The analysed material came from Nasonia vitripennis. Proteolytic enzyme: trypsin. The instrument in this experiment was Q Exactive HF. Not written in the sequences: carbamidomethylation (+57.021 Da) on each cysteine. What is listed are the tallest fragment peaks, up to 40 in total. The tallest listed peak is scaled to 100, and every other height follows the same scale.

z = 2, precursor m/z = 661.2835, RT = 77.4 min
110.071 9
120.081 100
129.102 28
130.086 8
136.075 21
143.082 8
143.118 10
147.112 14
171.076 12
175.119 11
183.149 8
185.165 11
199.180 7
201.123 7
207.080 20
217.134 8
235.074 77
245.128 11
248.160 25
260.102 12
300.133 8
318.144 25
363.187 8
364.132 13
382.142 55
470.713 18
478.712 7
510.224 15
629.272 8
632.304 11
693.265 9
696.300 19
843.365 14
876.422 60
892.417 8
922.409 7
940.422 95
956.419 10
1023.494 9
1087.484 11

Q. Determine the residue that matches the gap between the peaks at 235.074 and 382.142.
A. The residue mass of phenylalanine (F) is 147.068, which matches the gap of 147.068.

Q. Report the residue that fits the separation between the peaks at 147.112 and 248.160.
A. The gap equals 101.048 and corresponds to threonine (T), which has a residue mass of 101.048.

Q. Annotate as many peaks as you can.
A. 147.112 (y1 +K) | 248.160 (y2 +T) | 363.187 (y3 +D) | 510.224 (y4 +M(+15.99)) | 696.300 (y5 +W) | 843.365 (y6 +F) | 940.422 (y7 +P) | 470.713 (y7(2+)) | 1087.484 (y8 +F) | 235.074 (b2 +M(+15.99)S) | 382.142 (b3 +F) | 129.102 (y1-H2O) | 130.086 (y1-NH3) | 632.304 (y5-CH4SO) | 876.422 (y7-CH4SO) | 922.409 (y7-H2O) | 1023.494 (y8-CH4SO) | 171.076 (b2-CH4SO) | 318.144 (b3-CH4SO) | 364.132 (b3-H2O) | 207.080 (a2) | 217.134 (int FP-CO) | 245.128 (int FP) | 693.265 (int PFWM(+15.99)D) | 120.081 (immonium F)

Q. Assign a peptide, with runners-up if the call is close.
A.
- M(+15.99)SFPFWM(+15.99)DTK, probability 0.99

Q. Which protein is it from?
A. Uncharacterized protein (A0A7M7IX93), residues 249 to 258.

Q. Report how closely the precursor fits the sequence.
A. Calculated m/z: 661.2832; error: +0.4 ppm.